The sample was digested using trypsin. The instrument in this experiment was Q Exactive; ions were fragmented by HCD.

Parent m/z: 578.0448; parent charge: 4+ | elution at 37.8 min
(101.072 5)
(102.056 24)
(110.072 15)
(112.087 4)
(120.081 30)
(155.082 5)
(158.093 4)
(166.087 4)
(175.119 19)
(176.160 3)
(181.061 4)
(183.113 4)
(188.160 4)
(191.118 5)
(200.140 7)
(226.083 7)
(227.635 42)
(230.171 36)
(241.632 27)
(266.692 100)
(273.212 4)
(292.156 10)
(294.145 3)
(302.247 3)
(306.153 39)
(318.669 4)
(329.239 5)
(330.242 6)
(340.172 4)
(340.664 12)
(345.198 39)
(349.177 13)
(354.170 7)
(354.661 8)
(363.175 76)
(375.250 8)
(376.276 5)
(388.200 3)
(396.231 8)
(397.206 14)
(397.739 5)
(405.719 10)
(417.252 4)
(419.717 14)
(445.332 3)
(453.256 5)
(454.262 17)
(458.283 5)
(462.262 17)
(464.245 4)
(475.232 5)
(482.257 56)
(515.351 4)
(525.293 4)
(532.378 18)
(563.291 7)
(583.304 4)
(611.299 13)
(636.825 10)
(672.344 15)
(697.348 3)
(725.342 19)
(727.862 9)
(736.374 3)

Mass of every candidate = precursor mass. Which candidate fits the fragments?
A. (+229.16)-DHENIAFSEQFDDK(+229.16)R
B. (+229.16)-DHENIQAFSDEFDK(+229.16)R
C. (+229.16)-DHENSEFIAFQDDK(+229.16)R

The peptide is (+229.16)-DHENIQAFSDEFDK(+229.16)R (B). Count the b and y ions that match: 12 for A, 17 for B and 10 for C.

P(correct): 0.99
Peak annotations: 101.072 -> imm(Q), 102.056 -> imm(E), 110.072 -> imm(H), 112.087 -> imm(R-17), 120.081 -> imm(F), 158.093 -> y1-17, 175.119 -> y1, 230.171 -> whole tag, 241.632 -> b2^2, 266.692 -> y2^2, 306.153 -> b3^2, 345.198 -> b1, 354.170 -> b4-18^2, 354.661 -> b4-17^2, 363.175 -> b4^2, 397.739 -> y4^2, 419.717 -> b5^2, 453.256 -> y5-18^2, 454.262 -> a2, 462.262 -> y5^2, 464.245 -> b2-18, 475.232 -> b6-17^2, 482.257 -> b2, 515.351 -> y2-17, 532.378 -> y2, 563.291 -> y7^2, 583.304 -> a3, 611.299 -> b3, 636.825 -> y8^2, 672.344 -> y9^2, 697.348 -> a4, 725.342 -> b4, 727.862 -> y10-17^2, 736.374 -> y10^2